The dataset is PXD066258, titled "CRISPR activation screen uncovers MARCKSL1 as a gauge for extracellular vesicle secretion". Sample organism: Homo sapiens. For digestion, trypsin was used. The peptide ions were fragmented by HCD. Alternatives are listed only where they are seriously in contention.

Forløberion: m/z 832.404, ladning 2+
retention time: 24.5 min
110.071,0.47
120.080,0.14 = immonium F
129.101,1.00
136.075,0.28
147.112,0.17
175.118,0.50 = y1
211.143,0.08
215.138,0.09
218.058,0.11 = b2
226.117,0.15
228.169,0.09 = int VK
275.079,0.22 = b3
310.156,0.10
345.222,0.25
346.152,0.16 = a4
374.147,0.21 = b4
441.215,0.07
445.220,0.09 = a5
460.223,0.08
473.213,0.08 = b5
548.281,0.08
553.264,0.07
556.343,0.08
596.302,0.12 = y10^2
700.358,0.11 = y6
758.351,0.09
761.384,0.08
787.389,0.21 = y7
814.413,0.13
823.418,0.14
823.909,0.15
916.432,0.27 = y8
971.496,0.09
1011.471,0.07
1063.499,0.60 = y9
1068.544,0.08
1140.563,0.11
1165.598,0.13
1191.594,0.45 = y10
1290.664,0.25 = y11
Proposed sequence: GC(+57.02)GVVKFESPEVAER
Confidence: 99%
Modified residues: carbamidomethylation on C2 | Elemental formula: C71H114N20O24S | Monoisotopic mass: 1662.8036 Da | Share of listed intensity explained: 47% | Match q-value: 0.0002